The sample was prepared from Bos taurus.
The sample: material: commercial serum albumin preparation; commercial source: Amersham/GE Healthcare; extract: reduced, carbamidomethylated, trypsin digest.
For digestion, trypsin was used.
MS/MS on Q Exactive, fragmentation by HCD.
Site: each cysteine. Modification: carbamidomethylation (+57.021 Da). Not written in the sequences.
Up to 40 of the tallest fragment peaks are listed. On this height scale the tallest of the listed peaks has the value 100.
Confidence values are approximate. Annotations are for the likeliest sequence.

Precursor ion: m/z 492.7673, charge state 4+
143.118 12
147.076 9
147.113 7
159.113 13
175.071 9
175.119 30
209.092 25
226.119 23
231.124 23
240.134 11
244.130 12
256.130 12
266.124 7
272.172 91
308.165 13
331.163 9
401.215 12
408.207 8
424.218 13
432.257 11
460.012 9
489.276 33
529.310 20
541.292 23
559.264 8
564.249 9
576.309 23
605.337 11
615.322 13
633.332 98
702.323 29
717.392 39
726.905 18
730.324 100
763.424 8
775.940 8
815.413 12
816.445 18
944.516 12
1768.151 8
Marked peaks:
175.12: y1 +R
272.17: y2 +P
401.22: y3 +E
529.31: y4 +K
717.39: y6 +ST
944.52: y8 +QV
541.29: y9 2+ +H
605.34: y10 2+ +K
775.94: y13 2+ +VLE
244.13: b2 +DK
331.16: b3 +S
226.12: b2-H2O
Putative IDs:
1. DKSSVLEKHQVSTKEPR 99%
PTMs: none | Bonds covered: 11 of 16 | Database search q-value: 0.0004 | Protein: Protein HP-20 homolog (Q2KIT0) | Protein positions: 134-150 | Protein's organism: Bos taurus | Precursor neutral mass: 1967.040 Da | Residues the ladder does not order: D1-K2, V5-E7, Q10-V11, S12-T13